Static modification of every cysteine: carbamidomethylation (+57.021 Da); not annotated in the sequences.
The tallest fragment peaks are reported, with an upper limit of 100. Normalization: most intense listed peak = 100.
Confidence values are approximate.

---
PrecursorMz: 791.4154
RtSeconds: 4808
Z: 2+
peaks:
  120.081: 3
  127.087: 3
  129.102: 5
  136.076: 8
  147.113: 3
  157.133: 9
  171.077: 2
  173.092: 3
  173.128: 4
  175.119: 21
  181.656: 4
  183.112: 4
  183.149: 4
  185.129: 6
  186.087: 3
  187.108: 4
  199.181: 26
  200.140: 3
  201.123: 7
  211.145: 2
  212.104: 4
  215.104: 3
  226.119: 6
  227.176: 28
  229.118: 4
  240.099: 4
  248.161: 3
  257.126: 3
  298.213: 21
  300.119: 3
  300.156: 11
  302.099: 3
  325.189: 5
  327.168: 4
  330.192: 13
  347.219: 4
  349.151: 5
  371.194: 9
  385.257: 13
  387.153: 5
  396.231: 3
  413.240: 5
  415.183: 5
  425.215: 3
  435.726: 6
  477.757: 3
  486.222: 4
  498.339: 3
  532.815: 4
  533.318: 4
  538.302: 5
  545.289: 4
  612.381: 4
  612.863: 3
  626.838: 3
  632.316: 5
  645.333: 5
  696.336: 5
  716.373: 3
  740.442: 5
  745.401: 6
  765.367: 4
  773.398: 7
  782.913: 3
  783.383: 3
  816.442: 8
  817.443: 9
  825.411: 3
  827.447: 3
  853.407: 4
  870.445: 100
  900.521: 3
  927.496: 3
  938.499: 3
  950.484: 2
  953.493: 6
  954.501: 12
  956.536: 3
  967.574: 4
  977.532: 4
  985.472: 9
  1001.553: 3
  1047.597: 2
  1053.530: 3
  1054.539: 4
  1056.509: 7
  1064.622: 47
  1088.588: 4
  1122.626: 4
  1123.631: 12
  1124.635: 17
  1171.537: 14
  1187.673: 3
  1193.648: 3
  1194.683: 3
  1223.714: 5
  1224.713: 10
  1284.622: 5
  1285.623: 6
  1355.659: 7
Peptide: ILALDADPGAGNLADR
Chance of being right: 0.99
Competing matches: n/a
Mods: none
Chemical formula: C67H112N20O24
Error: +0.3 ppm
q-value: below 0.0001
Precursor neutral mass: 1580.816 Da
Order not fixed by the main ion series: G11-D15
Labelled peaks: 175.119 = y1 | 186.087 = int. GAG | 199.181 = a2 | 226.119 = int. PGA | 227.176 = b2 | 298.213 = b3 | 300.156 = int. ALD | 302.099 = int. DAD | 371.194 = int. ALDA | 413.240 = int. LALD | 415.183 = int. LDAD | 435.726 = y9^2 | 645.333 = y6 | 716.373 = y7 | 773.398 = y8 | 870.445 = y9 | 985.472 = y10 | 1056.509 = y11 | 1171.537 = y12 | 1284.622 = y13 | 1285.623 = y13 isotope | 1355.659 = y14
Looks chimeric with: DVDGQLHALSPICR, charge 2, m/z 790.90; its peaks: 215.104 = b2 | 387.153 = b4 | 545.289 = y4 | 632.316 = y5 | 745.401 = y6 | 816.442 = y7

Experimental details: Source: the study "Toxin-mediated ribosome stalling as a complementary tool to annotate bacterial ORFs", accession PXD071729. Sample origin: Mycobacterium tuberculosis H37Rv. Proteolysis was carried out with trypsin. Acquisition instrument: Orbitrap Eclipse.